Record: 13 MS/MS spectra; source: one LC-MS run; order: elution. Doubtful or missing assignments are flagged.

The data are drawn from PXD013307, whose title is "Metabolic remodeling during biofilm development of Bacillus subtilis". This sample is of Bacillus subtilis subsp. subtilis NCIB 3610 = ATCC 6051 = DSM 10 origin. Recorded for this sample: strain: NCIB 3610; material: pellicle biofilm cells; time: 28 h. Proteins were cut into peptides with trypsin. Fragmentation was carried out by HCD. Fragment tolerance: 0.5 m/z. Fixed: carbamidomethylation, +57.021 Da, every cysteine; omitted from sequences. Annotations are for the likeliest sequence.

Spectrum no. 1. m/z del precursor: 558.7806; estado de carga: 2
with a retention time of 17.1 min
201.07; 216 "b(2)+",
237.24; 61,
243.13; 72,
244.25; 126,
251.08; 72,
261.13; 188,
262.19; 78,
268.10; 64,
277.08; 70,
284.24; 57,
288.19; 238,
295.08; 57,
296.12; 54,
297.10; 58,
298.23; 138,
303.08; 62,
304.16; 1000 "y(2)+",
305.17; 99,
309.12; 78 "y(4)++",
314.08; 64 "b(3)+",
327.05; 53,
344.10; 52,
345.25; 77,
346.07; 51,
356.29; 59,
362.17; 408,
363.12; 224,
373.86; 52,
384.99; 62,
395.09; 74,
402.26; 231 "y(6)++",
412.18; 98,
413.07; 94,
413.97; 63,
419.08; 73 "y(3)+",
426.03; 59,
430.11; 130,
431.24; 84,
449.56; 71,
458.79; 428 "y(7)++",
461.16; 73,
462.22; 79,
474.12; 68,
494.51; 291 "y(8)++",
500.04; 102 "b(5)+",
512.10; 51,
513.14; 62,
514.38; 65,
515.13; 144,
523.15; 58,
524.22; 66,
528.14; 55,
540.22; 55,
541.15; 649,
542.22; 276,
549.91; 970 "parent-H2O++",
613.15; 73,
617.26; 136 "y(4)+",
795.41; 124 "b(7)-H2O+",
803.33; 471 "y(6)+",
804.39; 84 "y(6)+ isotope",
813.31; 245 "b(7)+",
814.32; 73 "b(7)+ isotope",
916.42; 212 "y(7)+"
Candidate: EALGEK[Butyryl]DER
How sure: 90%
Monoisotopic mass: 1115.5459 Da
Intensity explained: 49%
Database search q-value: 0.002
Neutral mass: 1115.547 Da

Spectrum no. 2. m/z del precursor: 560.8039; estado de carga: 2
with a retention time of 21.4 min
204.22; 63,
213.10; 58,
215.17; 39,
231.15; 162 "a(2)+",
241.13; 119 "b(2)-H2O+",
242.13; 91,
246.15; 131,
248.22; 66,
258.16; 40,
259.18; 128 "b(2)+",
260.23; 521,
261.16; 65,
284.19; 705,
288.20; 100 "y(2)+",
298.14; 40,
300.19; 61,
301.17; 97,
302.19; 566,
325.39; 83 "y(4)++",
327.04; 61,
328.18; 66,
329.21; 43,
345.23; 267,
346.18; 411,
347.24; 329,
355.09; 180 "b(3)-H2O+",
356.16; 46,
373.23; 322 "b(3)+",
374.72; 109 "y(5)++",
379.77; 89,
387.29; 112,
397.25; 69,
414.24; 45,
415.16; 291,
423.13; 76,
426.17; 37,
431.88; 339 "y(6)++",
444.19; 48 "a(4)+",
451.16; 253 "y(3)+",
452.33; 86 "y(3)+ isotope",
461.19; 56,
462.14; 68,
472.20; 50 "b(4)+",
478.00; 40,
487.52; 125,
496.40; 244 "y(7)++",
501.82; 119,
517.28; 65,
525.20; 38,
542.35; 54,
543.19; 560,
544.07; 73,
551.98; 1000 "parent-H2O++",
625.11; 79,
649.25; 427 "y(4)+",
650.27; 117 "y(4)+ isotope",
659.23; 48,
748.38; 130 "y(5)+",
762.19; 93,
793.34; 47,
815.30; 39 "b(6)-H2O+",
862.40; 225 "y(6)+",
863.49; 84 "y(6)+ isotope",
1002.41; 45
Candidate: EENVK[Butyryl]YIR
How sure: 85%
Monoisotopic mass: 1119.5924 Da
Intensity explained: 41%
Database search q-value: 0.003
Neutral mass: 1119.593 Da

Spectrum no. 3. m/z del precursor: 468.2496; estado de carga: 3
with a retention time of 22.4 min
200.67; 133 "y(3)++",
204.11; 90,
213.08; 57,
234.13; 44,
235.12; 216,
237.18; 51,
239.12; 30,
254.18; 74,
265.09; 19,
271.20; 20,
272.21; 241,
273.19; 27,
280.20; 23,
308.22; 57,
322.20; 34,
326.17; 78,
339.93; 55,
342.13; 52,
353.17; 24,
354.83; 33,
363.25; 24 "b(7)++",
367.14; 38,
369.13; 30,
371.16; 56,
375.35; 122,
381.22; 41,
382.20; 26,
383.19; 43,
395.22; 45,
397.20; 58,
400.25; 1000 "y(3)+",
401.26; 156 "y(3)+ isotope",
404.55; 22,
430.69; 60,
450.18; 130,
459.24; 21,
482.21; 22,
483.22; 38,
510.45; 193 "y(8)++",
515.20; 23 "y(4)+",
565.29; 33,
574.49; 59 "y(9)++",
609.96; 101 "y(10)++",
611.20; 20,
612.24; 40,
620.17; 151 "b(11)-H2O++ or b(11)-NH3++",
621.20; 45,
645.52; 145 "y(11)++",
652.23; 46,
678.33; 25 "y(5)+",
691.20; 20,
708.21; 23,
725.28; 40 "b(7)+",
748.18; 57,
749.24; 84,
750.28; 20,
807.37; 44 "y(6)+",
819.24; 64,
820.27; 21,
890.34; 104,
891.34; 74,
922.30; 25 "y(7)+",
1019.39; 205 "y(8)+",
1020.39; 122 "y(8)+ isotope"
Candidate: LAAKPDEYDPRK
How sure: 99%
Monoisotopic mass: 1401.7252 Da
Intensity explained: 48%
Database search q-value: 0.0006
Neutral mass: 1401.727 Da

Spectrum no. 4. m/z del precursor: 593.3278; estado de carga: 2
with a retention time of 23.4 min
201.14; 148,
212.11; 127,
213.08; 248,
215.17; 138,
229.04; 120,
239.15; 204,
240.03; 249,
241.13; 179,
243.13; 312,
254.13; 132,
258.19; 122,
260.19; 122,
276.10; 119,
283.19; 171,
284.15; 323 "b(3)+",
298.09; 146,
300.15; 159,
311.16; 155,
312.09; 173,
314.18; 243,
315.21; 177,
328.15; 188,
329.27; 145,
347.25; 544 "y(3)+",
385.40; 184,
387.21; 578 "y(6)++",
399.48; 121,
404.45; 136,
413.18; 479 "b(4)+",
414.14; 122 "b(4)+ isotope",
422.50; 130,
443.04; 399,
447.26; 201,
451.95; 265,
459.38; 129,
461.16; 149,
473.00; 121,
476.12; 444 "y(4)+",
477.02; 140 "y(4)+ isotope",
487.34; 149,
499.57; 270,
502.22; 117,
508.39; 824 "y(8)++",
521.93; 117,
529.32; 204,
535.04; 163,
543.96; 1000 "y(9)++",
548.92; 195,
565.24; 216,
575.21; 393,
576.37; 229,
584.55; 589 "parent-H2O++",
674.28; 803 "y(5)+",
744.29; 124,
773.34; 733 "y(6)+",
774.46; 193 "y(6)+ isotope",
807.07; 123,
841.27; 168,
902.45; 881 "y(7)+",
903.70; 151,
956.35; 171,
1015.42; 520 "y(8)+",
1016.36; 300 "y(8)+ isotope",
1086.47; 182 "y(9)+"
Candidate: VALEVK[Butyryl]EGDR
How sure: 90%
Monoisotopic mass: 1184.6401 Da
Intensity explained: 51%
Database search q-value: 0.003
Neutral mass: 1184.641 Da

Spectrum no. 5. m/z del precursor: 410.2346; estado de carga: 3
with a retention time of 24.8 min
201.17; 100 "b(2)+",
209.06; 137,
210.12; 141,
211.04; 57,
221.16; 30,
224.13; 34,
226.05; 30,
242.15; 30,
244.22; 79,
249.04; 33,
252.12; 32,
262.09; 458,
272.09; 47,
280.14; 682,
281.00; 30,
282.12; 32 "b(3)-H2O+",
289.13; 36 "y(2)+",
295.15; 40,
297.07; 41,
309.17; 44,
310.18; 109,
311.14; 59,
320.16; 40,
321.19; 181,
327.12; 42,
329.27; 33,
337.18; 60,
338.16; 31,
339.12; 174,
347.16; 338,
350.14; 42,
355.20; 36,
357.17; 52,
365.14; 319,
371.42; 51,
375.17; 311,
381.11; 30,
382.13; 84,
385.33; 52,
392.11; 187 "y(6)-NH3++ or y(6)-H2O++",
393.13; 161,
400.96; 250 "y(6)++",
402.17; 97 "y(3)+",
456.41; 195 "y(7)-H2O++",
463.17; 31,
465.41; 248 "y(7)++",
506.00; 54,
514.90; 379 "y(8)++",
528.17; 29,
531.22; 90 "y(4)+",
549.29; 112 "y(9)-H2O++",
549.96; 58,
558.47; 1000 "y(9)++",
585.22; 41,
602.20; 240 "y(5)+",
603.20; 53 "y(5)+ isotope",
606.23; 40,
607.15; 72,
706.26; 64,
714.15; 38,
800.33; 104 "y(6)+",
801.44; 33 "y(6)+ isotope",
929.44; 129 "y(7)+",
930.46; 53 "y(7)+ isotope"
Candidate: ISVEK[Butyryl]AELNR
How sure: 90%
Monoisotopic mass: 1227.6823 Da
Intensity explained: 42%
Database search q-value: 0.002
Neutral mass: 1227.682 Da

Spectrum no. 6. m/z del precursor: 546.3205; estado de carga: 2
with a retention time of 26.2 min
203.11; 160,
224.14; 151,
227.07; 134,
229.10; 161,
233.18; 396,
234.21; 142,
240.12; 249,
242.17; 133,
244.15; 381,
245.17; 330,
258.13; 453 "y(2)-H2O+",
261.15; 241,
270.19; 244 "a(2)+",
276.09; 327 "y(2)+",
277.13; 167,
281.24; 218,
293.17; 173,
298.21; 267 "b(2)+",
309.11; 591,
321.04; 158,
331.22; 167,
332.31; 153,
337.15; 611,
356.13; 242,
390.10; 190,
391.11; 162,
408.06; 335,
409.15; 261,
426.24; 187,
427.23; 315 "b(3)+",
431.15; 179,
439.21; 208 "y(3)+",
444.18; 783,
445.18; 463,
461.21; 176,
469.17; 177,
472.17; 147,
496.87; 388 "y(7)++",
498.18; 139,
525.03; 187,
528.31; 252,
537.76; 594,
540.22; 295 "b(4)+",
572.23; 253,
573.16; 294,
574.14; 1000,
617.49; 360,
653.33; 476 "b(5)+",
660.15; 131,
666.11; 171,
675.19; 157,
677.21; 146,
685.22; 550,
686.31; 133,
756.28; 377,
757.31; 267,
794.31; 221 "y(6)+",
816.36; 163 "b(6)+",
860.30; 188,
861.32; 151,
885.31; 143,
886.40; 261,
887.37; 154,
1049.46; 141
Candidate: VK[Butyryl]ELLYEK
How sure: 90%
Monoisotopic mass: 1090.6274 Da
Intensity explained: 19%
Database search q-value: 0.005
Neutral mass: 1090.626 Da

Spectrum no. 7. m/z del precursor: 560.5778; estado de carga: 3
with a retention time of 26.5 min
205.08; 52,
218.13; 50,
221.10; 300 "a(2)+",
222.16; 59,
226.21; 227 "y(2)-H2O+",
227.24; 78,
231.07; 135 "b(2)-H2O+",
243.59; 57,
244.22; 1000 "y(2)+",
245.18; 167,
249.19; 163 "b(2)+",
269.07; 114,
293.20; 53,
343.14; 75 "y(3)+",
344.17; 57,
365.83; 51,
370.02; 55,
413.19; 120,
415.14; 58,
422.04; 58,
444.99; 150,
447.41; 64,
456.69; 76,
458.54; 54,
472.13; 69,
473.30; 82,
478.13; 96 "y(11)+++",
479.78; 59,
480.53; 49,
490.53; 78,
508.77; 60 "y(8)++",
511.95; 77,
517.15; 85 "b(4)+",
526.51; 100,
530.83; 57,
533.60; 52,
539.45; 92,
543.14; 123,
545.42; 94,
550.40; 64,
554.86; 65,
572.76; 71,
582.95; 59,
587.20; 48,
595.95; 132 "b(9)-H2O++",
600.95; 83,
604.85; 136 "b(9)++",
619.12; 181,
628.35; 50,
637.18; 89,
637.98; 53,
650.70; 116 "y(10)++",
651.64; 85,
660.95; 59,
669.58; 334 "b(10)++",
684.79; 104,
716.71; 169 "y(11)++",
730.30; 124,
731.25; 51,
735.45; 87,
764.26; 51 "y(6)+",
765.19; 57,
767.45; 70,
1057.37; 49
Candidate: FTMHM[Oxidation]DHYEEVPK
How sure: 95%
Monoisotopic mass: 1678.7120 Da
Intensity explained: 45%
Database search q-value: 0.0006
Neutral mass: 1678.712 Da

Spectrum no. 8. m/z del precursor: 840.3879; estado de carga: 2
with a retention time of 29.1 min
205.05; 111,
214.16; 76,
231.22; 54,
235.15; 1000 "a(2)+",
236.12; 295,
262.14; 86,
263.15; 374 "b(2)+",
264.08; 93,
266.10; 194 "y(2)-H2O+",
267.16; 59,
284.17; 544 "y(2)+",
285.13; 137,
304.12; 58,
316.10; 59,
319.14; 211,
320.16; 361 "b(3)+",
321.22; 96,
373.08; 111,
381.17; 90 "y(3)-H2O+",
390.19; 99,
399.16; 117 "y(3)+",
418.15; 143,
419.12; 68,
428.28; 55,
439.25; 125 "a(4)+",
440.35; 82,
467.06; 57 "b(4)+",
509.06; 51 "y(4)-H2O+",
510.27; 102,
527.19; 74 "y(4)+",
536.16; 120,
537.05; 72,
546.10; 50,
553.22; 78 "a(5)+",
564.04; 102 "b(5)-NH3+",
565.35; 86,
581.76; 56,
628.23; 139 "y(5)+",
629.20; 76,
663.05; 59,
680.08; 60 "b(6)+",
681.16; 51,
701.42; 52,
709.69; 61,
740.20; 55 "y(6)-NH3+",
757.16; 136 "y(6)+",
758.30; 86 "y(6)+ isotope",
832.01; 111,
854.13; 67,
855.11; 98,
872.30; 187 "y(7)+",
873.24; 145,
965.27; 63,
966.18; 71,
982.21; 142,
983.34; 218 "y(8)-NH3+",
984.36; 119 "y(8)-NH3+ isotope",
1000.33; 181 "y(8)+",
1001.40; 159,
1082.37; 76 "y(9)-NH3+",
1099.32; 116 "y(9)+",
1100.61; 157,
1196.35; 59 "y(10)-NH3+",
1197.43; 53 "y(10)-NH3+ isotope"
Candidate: YVGFNVQDETQN[Deamidated]HK
How sure: 98%
Monoisotopic mass: 1678.7587 Da
Intensity explained: 56%
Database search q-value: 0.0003
Neutral mass: 1678.761 Da

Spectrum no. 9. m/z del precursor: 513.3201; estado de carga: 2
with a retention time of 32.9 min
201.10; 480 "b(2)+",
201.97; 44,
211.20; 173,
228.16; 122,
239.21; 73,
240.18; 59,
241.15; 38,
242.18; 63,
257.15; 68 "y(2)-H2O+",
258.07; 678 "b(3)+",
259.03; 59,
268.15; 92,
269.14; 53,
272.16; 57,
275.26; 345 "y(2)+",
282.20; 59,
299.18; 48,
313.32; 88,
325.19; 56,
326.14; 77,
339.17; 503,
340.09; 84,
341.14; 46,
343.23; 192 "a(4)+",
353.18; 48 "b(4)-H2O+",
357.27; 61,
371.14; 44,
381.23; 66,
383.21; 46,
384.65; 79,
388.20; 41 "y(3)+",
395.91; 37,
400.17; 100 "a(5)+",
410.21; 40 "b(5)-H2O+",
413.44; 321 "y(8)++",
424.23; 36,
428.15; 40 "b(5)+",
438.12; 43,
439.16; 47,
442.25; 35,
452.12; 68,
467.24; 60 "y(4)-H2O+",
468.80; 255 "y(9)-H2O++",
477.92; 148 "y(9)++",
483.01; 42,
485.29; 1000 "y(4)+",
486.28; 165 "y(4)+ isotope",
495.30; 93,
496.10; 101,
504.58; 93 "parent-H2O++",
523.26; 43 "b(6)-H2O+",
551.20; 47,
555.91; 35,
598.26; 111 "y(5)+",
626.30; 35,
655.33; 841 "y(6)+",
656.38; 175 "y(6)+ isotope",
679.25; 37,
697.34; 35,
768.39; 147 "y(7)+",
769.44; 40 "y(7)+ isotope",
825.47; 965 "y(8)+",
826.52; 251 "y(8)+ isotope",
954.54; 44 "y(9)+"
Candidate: AEGLGLPIKK
How sure: 99%
Monoisotopic mass: 1024.6281 Da
Intensity explained: 71%
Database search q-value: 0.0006
Neutral mass: 1024.626 Da

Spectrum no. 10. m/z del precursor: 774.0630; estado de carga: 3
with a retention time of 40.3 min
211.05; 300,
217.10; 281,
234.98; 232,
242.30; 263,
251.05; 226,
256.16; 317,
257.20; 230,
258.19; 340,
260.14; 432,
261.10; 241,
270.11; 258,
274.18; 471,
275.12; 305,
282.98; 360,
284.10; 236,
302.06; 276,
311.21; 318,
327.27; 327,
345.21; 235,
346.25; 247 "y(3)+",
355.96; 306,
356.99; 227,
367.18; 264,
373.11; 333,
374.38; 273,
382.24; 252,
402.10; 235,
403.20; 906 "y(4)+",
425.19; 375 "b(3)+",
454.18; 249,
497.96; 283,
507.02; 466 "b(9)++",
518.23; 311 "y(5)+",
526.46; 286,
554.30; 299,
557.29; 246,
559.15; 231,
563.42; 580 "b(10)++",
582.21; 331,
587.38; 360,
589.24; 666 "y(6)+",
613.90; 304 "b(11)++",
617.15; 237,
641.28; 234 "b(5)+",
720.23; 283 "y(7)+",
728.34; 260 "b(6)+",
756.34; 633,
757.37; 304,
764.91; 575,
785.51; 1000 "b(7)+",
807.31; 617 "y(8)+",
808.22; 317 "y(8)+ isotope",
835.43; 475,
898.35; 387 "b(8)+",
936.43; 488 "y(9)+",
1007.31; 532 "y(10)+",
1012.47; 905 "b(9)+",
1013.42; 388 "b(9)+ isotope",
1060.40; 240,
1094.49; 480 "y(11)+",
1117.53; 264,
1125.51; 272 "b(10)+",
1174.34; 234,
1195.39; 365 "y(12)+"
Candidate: K[Butyryl]ILSESGLNITSAESMADGAQK
How sure: 50%
Neutral mass: 2319.167 Da

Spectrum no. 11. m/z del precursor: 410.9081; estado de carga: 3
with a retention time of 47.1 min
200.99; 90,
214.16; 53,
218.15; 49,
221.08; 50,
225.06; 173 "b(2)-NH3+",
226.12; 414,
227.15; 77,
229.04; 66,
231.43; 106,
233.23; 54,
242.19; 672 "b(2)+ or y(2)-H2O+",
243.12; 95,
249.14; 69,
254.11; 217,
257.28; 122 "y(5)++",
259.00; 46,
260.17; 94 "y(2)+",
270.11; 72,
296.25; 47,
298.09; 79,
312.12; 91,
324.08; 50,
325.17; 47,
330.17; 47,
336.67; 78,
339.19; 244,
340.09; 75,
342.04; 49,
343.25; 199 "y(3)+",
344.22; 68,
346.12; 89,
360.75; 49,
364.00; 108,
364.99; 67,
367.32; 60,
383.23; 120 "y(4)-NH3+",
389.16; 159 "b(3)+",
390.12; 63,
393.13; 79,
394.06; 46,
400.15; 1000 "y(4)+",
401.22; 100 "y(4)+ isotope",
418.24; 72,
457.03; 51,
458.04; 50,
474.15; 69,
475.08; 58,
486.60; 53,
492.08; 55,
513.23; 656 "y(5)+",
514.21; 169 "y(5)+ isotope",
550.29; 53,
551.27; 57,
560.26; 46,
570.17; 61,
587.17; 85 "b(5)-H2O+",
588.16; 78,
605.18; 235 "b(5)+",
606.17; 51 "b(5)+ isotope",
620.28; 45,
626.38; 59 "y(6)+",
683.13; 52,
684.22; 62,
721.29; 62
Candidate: LQFTDILGT[Dehydrated]IK
How sure: 90%
Monoisotopic mass: 1229.7020 Da
Intensity explained: 51%
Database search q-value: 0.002
Neutral mass: 1229.702 Da

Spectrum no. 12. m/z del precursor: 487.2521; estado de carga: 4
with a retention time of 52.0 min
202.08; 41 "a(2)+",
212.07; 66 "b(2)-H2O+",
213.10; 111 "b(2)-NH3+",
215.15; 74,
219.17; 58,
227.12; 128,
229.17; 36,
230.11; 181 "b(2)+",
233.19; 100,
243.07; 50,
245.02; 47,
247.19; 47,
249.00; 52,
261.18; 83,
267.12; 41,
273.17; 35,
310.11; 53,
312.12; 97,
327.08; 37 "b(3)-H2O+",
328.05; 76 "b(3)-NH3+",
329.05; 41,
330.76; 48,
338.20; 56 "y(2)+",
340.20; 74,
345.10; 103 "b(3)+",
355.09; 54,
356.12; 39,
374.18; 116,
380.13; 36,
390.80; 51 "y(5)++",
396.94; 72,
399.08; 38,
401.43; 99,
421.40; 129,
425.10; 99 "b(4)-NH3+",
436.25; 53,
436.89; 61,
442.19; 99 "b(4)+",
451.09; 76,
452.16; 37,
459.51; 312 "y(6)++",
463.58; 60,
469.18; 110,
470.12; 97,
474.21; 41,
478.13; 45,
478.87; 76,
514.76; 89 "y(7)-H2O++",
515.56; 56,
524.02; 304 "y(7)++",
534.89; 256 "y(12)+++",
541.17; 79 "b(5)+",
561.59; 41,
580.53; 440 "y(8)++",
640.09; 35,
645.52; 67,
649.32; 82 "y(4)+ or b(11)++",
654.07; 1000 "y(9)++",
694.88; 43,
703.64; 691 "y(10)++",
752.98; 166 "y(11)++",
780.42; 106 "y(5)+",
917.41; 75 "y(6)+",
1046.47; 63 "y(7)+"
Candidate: DNDPVVFLEHMK[Butyryl]LYR
How sure: 85%
Monoisotopic mass: 1944.9768 Da
Intensity explained: 64%
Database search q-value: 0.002
Neutral mass: 1944.979 Da

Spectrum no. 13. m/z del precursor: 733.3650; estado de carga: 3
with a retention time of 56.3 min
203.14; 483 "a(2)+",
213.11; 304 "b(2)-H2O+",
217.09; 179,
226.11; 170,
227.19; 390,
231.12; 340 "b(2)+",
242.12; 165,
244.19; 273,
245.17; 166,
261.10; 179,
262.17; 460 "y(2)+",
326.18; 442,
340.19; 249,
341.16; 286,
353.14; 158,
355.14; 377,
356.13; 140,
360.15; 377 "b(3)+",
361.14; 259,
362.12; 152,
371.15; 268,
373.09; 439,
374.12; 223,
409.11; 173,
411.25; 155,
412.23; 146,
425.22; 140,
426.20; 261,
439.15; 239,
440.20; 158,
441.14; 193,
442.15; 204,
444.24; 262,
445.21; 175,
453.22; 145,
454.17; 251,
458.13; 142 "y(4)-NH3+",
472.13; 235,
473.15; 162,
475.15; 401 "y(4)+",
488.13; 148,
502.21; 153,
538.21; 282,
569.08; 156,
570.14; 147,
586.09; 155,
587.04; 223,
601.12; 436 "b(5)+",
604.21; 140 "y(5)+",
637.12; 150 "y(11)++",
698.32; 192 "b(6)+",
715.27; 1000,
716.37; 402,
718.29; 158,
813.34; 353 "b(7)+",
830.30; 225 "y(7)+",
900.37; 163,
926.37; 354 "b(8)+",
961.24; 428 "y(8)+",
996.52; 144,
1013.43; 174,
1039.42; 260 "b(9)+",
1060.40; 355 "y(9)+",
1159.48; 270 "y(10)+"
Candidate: VMELQPDLIVVMN[Ammonia-loss]EENVDK
How sure: 50%
Also possible: VMELQPDLIVVMNEEN[Ammonia-loss]VDK, probability 20%
Neutral mass: 2197.073 Da